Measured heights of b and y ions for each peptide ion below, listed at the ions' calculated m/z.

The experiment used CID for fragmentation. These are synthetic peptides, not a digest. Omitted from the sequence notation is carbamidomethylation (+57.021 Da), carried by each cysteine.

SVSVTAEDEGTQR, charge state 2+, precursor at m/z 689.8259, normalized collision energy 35
(274.140,3.9) (b3)
(303.178,6.5) (y2)
(353.162,0.1) (y6++)
(373.208,4.5) (b4)
(404.225,12.5) (y3)
(453.202,0.8) (y8++)
(461.247,38.2) (y4)
(474.256,12.1) (b5)
(503.725,14.1) (y9++)
(545.293,7.2) (b6)
(553.260,7.8) (y10++)
(590.289,23.4) (y5)
(596.776,42.7) (y11++)
(646.310,1.3) (y12++)
(674.336,4.3) (b7)
(705.316,46.8) (y6)
(789.362,11.5) (b8)
(834.359,72.0) (y7)
(905.396,71.1) (y8)
(918.405,10.0) (b9)
(975.427,4.9) (b10)
(1006.444,100.0) (y9)
(1076.474,3.5) (b11)
(1105.512,9.1) (y10)
(1192.544,20.6) (y11)
(1204.533,4.5) (b12)

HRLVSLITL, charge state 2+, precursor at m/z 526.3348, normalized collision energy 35
(233.150,24.7) (y2)
(253.664,0.1) (b4++)
(294.167,1.3) (b2)
(297.180,0.2) (b5++)
(346.234,3.1) (y3)
(353.722,8.8) (b6++)
(407.251,0.6) (b3)
(410.264,45.1) (b7++)
(457.805,0.1) (y8++)
(459.318,0.9) (y4)
(460.787,100.0) (b8++)
(506.320,12.5) (b4)
(546.350,2.2) (y5)
(593.352,2.0) (b5)
(645.418,0.3) (y6)
(706.436,14.5) (b6)
(758.502,0.7) (y7)
(819.520,49.5) (b7)
(914.603,0.5) (y8)
(920.568,2.4) (b8)

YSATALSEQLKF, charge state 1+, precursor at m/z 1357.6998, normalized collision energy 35
(407.265,0.7) (y3)
(423.187,3.1) (b4)
(494.225,6.2) (b5)
(535.324,13.4) (y4)
(607.309,22.9) (b6)
(664.366,20.9) (y5)
(694.341,3.1) (b7)
(751.398,56.1) (y6)
(823.383,10.9) (b8)
(864.483,40.9) (y7)
(935.520,29.6) (y8)
(951.442,63.4) (b9)
(1036.567,36.3) (y9)
(1064.526,100.0) (b10)
(1107.604,26.9) (y10)
(1192.621,36.4) (b11)
(1194.636,7.1) (y11)

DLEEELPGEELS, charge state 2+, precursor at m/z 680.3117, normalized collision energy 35
(219.134,0.4) (y2)
(229.118,1.2) (b2)
(348.177,1.9) (y3)
(358.161,1.9) (b3)
(477.219,0.8) (y4)
(487.203,3.2) (b4)
(534.241,3.2) (y5)
(616.246,34.7) (b5)
(631.293,100.0) (y6)
(729.330,85.4) (b6)
(744.377,39.5) (y7)
(826.383,5.2) (b7)
(873.420,4.6) (y8)
(883.404,1.4) (b8)
(1002.463,2.3) (y9)
(1012.447,8.8) (b9)
(1131.505,0.8) (y10)
(1141.490,11.2) (b10)
(1244.589,3.5) (y11)
(1254.574,2.0) (b11)

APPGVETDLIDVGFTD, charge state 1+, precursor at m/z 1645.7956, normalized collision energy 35
(551.282,1.6) (b6)
(652.330,4.7) (b7)
(653.278,0.8) (y6)
(766.362,1.1) (y7)
(767.357,9.6) (b8)
(879.446,0.9) (y8)
(880.441,16.6) (b9)
(993.525,47.3) (b10)
(994.473,4.2) (y9)
(1095.520,1.8) (y10)
(1108.552,49.6) (b11)
(1207.620,100.0) (b12)
(1224.563,1.5) (y11)
(1264.642,17.1) (b13)
(1323.631,0.3) (y12)
(1380.653,1.7) (y13)
(1411.710,26.4) (b14)
(1477.706,31.5) (y14)
(1512.758,25.4) (b15)
(1574.758,11.8) (y15)

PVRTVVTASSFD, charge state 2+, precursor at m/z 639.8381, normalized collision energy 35
(197.128,1.0) (b2)
(281.113,53.8) (y2)
(326.711,2.3) (b6++)
(353.230,8.8) (b3)
(368.145,16.5) (y3)
(377.235,4.4) (b7++)
(412.753,13.9) (b8++)
(454.277,6.5) (b4)
(455.177,29.7) (y4)
(456.269,15.8) (b9++)
(499.785,18.1) (b10++)
(526.214,17.5) (y5)
(541.777,13.1) (y10++)
(553.346,30.1) (b5)
(573.319,31.4) (b11++)
(591.312,4.5) (y11++)
(627.262,48.2) (y6)
(652.414,100.0) (b6)
(726.330,15.1) (y7)
(753.462,46.6) (b7)
(824.499,97.6) (b8)
(825.399,34.7) (y8)
(911.531,70.7) (b9)
(926.447,3.5) (y9)
(998.563,92.9) (b10)
(1082.548,6.2) (y10)
(1145.631,1.9) (b11)
(1181.616,0.6) (y11)

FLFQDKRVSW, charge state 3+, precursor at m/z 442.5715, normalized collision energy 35
(205.097,0.5) (y1)
(261.160,6.7) (b2)
(274.153,0.1) (y4++)
(292.129,0.3) (y2)
(338.200,3.6) (y5++)
(390.208,0.1) (b6++)
(391.198,0.5) (y3)
(395.714,0.4) (y6++)
(408.228,0.3) (b3)
(459.743,1.3) (y7++)
(468.259,0.1) (b7++)
(517.793,0.1) (b8++)
(533.277,100.0) (y8++)
(536.287,0.1) (b4)
(547.299,0.3) (y4)
(561.309,1.0) (b9++)
(589.819,10.1) (y9++)
(651.314,0.8) (b5)
(675.394,0.4) (y5)
(790.421,0.3) (y6)
(918.479,0.1) (y7)
(935.510,0.1) (b7)
(1065.548,0.1) (y8)

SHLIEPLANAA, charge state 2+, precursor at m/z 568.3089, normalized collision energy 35
(161.092,0.1) (y2)
(225.098,0.6) (b2)
(275.135,2.4) (y3)
(290.658,0.1) (b5++)
(338.182,1.3) (b3)
(339.184,0.2) (b6++)
(346.172,1.5) (y4)
(395.727,0.9) (b7++)
(431.245,3.1) (b8++)
(451.266,4.6) (b4)
(459.256,0.7) (y5)
(488.267,16.6) (b9++)
(523.785,100.0) (b10++)
(524.793,1.5) (y10++)
(556.309,10.6) (y6)
(580.309,11.7) (b5)
(677.362,0.2) (b6)
(685.352,3.4) (y7)
(790.446,6.6) (b7)
(798.436,0.2) (y8)
(861.483,8.5) (b8)
(911.520,0.2) (y9)
(975.526,5.6) (b9)
(1046.563,0.1) (b10)
(1048.579,0.1) (y10)

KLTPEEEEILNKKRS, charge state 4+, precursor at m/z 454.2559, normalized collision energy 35
(173.452,0.3) (y4+++)
(211.466,0.9) (y5+++)
(220.647,0.5) (b4++)
(242.186,12.5) (b2)
(249.161,0.3) (y6+++)
(259.674,0.8) (y4++)
(262.151,6.0) (y2)
(285.168,5.3) (b5++)
(286.855,2.7) (y7+++)
(316.696,2.6) (y5++)
(329.870,5.5) (y8+++)
(343.234,40.8) (b3)
(349.690,2.5) (b6++)
(373.238,28.1) (y6++)
(390.246,3.1) (y3)
(414.211,2.0) (b7++)
(415.898,14.2) (y10+++)
(429.780,35.6) (y7++)
(440.287,13.0) (b4)
(478.732,1.0) (b8++)
(491.263,43.0) (y12+++)
(494.301,79.1) (y8++)
(518.291,0.5) (b13+++)
(518.341,0.5) (y4)
(524.946,19.9) (y13+++)
(558.822,93.8) (y9++)
(562.640,14.1) (y14+++)
(569.329,28.4) (b5)
(570.325,11.9) (b14+++)
(623.344,100.0) (y10++)
(687.865,5.2) (y11++)
(698.372,13.0) (b6)
(736.391,10.6) (y12++)
(745.468,0.5) (y6)
(827.415,2.2) (b7)
(843.457,0.1) (y14++)
(956.457,1.5) (b8)
(1069.541,0.2) (b9)

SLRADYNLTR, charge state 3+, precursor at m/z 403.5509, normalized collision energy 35
(138.587,0.1) (y2++)
(175.119,8.5) (y1)
(179.116,1.0) (b3++)
(195.129,8.3) (y3++)
(201.123,16.3) (b2)
(252.150,18.6) (y4++)
(272.148,14.9) (b5++)
(276.167,100.0) (y2)
(333.682,19.4) (y5++)
(353.680,48.7) (b6++)
(357.224,6.3) (b3)
(389.251,100.0) (y3)
(391.196,7.2) (y6++)
(410.701,28.7) (b7++)
(426.714,1.2) (y7++)
(428.262,3.8) (b4)
(467.243,36.1) (b8++)
(503.294,40.2) (y4)
(504.765,47.2) (y8++)
(517.767,3.8) (b9++)
(543.289,30.3) (b5)
(561.307,2.9) (y9++)
(666.357,3.4) (y5)
(706.352,19.5) (b6)
(781.384,0.2) (y6)
(820.395,19.7) (b7)
(852.421,0.1) (y7)
(933.479,0.2) (b8)

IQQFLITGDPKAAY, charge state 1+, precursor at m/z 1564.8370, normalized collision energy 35
(452.250,0.4) (y4)
(517.277,3.2) (b4)
(549.303,44.1) (y5)
(630.361,14.9) (b5)
(664.330,1.4) (y6)
(721.352,3.8) (y7)
(743.445,26.5) (b6)
(822.399,14.4) (y8)
(844.493,9.5) (b7)
(901.514,4.2) (b8)
(935.483,7.7) (y9)
(1016.541,56.9) (b9)
(1048.567,6.1) (y10)
(1113.594,0.5) (b10)
(1195.636,5.8) (y11)
(1241.689,2.9) (b11)
(1312.726,34.1) (b12)
(1323.694,5.0) (y12)
(1383.763,100.0) (b13)
(1451.753,1.2) (y13)

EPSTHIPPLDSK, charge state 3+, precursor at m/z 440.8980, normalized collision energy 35
(147.113,0.7) (y1)
(175.090,0.4) (y3++)
(227.103,0.3) (b2)
(231.632,0.1) (y4++)
(234.145,22.4) (y2)
(276.624,0.4) (b5++)
(280.158,5.3) (y5++)
(314.135,0.2) (b3)
(328.684,100.0) (y6++)
(333.166,1.4) (b6++)
(349.172,10.7) (y3)
(381.693,0.6) (b7++)
(385.226,3.4) (y7++)
(415.182,0.2) (b4)
(453.756,7.2) (y8++)
(462.256,10.8) (y4)
(486.761,0.2) (b9++)
(504.280,8.8) (y9++)
(544.275,5.7) (b10++)
(547.796,36.3) (y10++)
(559.309,98.3) (y5)
(596.322,0.8) (y11++)
(656.361,48.3) (y6)
(665.325,1.8) (b6)
(769.445,0.3) (y7)